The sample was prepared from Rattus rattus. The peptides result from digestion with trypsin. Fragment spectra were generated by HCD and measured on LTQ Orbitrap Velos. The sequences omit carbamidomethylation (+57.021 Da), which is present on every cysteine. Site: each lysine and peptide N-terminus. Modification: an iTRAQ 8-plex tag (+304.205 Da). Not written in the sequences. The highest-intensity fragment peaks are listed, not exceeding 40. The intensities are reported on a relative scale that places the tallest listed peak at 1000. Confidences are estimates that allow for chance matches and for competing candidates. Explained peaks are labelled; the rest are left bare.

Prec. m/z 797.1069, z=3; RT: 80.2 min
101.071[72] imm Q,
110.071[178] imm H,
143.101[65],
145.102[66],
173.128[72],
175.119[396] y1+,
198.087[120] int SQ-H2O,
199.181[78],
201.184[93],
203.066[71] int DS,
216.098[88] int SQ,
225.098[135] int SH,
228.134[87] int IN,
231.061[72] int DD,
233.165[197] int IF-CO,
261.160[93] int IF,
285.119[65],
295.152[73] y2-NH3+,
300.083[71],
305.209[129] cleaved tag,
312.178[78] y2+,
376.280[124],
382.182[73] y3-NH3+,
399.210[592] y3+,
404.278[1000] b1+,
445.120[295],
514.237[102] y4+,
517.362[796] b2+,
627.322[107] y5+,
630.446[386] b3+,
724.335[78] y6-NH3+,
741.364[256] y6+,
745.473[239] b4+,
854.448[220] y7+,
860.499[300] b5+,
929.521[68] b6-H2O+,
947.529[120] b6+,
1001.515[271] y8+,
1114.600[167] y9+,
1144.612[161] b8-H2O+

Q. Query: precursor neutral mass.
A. 2388.299 Da; that is (m/z − 1.00728) times 3.

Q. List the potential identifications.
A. VLIDDSQSIIFINLDSHR
Match probability: 0.99

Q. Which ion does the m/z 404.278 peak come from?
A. For m/z 404.278, the assignment is b1+: the first residue (V), charge 1+.

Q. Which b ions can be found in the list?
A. b1, b2, b3, b4, b5 and b6.